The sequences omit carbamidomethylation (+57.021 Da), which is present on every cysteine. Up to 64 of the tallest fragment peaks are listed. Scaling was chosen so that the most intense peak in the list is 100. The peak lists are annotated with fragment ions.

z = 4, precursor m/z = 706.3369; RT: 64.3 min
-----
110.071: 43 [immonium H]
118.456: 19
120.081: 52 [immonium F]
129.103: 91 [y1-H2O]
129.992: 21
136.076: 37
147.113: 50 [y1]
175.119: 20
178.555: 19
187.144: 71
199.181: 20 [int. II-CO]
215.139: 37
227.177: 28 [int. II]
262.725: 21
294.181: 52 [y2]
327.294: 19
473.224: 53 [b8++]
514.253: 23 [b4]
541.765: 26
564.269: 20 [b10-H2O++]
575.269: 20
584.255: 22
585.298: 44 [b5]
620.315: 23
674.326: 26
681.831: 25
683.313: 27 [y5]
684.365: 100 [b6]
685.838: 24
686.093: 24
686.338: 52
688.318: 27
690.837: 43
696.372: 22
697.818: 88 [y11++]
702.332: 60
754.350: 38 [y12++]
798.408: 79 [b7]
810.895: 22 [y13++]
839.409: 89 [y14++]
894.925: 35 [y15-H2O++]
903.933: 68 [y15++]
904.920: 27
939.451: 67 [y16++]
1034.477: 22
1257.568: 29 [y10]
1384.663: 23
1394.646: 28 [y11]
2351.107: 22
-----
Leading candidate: ERVEAVNM[Oxidation]AEGIIHDTETKMEEFK (high)
Modified residues: oxidation on M8
Elemental formula: C119H192N32O43S2
Calculated mass: 2821.3262 Da
Backbone bonds with an ion: 14 of 23
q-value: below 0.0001
Neutral mass: 2821.318 Da
Stretches of unproven order: E1-E4, D15-K19, M20-E22

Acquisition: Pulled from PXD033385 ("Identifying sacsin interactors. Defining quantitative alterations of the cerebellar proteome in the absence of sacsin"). The study's record names Homo sapiens and Mus musculus. Mouse cerebellum lysed in 8 M urea, in-solution trypsin digestion, label-free nLC-ESI-MS/MS on Orbitrap Exploris 480; sacsin immunoprecipitation eluates from differentiated SH-SY5Y cells analysed on Q Exactive HF. Sample details: strain: C57BL/6; material: cerebellum; genotype: wild type; extract: whole tissue lysate (8 M urea); method: Orbitrap Exploris 480. Digest: trypsin. Peptides were fragmented with HCD.